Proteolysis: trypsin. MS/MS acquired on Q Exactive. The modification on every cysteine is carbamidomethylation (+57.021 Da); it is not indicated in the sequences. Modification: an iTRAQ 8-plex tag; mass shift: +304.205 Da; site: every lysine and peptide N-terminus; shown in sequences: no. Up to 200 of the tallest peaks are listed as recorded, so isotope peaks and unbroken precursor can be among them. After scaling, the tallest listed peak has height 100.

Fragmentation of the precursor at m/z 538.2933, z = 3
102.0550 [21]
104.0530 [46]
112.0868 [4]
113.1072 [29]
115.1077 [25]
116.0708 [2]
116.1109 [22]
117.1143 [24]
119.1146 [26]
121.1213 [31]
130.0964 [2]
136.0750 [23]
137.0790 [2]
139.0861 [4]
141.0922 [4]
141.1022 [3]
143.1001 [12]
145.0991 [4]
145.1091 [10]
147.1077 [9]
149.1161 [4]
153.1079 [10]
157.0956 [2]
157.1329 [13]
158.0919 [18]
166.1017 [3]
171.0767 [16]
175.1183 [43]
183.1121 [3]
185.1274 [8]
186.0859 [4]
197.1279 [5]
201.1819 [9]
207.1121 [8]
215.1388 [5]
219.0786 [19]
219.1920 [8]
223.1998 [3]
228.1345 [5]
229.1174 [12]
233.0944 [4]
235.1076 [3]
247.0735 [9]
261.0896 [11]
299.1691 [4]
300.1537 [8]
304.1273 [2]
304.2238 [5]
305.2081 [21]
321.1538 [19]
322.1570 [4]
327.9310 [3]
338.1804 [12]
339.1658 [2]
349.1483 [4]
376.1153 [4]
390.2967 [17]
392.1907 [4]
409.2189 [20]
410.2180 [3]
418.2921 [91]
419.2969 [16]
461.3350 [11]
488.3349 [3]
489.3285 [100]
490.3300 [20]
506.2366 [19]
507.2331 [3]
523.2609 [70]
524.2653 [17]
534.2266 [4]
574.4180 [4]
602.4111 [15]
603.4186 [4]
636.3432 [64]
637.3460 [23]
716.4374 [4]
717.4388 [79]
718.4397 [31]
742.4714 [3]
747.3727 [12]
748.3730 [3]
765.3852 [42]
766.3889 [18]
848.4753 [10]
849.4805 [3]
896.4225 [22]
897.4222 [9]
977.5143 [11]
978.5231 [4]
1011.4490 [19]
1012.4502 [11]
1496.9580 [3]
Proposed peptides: {"LALDMEINAYR": "confident, 99%"}
Mods: only the fixed ones
Molecular formula: C64[13C]7H117N18[15N]O21S
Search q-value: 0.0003
Measured neutral mass: 1611.858 Da
Ions assigned: 102.0550 (E immonium) | 104.0530 (M immonium) | 112.0868 (R-NH3 immonium) | 113.1072 (reporter) | 115.1077 (reporter) | 116.1109 (reporter) | 117.1143 (reporter) | 119.1146 (reporter) | 121.1213 (reporter) | 136.0750 (Y immonium) | 137.0790 (Y immonium iso1) | 157.1329 (internal AL-CO) | 158.0919 (y1-NH3) | 175.1183 (y1) | 185.1274 (internal AL) | 186.0859 (internal NA) | 207.1121 (internal AY-CO) | 219.0786 (internal DM-CO) | 228.1345 (internal IN) | 229.1174 (internal LD) | 233.0944 (internal ME-CO) | 235.1076 (internal AY) | 247.0735 (internal DM) | 261.0896 (internal ME) | 299.1691 (internal INA) | 300.1537 (internal ALD) | 305.2081 (cleaved tag) | 321.1538 (y2-NH3) | 322.1570 (y2-NH3 iso1) | 338.1804 (y2) | 349.1483 (internal NAY) | 376.1153 (internal DME) | 390.2967 (a1) | 392.1907 (y3-NH3) | 409.2189 (y3) | 418.2921 (b1) | 419.2969 (b1 iso1) | 461.3350 (a2) | 489.3285 (b2) | 490.3300 (b2 iso1) | 506.2366 (y8++) | 523.2609 (y4) | 524.2653 (y4 iso1) | 574.4180 (a3) | 602.4111 (b3) | 603.4186 (b3 iso1) | 636.3432 (y5) | 637.3460 (y5 iso1) | 717.4388 (b4) | 718.4397 (b4 iso1) | 747.3727 (y6-H2O) | 748.3730 (y6-H2O iso1) | 765.3852 (y6) | 766.3889 (y6 iso1) | 848.4753 (b5) | 849.4805 (b5 iso1) | 896.4225 (y7) | 897.4222 (y7 iso1) | 977.5143 (b6) | 978.5231 (b6 iso1) | 1011.4490 (y8) | 1012.4502 (y8 iso1)